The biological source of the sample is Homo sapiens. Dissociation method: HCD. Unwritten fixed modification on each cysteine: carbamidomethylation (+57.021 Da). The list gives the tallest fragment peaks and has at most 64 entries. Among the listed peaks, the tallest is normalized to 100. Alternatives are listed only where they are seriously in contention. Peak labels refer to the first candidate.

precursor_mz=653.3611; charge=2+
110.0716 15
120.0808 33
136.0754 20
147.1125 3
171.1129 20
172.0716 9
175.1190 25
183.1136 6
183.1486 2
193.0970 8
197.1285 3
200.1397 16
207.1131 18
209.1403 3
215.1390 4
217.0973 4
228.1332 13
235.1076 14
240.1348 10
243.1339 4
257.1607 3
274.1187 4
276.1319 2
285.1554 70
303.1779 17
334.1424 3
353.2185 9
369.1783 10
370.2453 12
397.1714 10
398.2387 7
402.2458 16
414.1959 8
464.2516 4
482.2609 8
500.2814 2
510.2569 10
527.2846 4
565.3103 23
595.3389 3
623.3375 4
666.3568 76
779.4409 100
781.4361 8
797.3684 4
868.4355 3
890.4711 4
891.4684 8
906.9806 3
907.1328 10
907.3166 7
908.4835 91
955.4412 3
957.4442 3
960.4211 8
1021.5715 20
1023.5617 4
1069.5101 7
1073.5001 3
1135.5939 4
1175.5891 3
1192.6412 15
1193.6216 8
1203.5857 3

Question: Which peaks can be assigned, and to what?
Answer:
175.1190: y1
303.1779: y2
402.2458: y3
565.3103: y4
666.3568: y5
779.4409: y6
908.4835: y7
1021.5715: y8
1192.6412: y10
171.1129: b2
285.1554: b3
398.2387: b4
527.2846: b5
890.4711: y7-18
510.2569: b5-17
623.3375: b6-17
257.1607: a3
370.2453: a4
172.0716: int. GN
197.1285: int. IT-18
200.1397: int. NL-28
215.1390: int. IT
228.1332: int. NL
243.1339: int. LE
414.1959: int. GNLE
136.0754: immonium Y

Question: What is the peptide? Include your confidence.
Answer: LGNLEITYVQR
Chance of being right: 0.99

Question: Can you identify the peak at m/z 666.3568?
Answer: The signal at m/z 666.3568 corresponds to y5, namely the last 5 residues (TYVQR), charge 1+.